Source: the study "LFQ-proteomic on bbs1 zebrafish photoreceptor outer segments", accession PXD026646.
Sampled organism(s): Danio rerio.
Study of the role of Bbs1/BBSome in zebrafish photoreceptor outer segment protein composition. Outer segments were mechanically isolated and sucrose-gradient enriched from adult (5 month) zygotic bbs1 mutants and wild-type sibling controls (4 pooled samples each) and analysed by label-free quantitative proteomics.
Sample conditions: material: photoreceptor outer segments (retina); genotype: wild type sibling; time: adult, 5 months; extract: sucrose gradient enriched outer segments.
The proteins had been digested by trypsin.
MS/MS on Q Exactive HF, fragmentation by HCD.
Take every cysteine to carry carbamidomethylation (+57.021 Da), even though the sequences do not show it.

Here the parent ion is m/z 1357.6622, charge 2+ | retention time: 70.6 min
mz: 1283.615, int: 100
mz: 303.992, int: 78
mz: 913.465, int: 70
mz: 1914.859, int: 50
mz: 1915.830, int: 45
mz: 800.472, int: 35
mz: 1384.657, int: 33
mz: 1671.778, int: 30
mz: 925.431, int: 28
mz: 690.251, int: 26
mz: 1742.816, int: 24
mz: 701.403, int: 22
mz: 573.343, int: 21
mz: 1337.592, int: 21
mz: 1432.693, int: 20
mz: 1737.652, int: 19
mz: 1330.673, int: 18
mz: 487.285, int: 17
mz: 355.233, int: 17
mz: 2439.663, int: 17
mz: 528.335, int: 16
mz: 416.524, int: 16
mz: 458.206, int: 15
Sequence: LLQFAQVGDASAETPGSEPEAEKPATA
Confidence in the match: high, 90%
Modifications: none | Calculated mass: 2713.3083 Da | Backbone bonds with an ion: 10 of 26 | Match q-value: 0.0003 | From protein: Zgc:56548 (rom1b, Q7ZWC5) | Residues: 326-352 | Neutral mass: 2713.310 Da
Peak annotations: 355.233 -> b3, 487.285 -> y5, 573.343 -> b5, 701.403 -> b6, 800.472 -> b7, 913.465 -> y9, 1283.615 -> y13, 1330.673 -> b13, 1384.657 -> y14, 1671.778 -> y17, 1742.816 -> y18, 1914.859 -> y20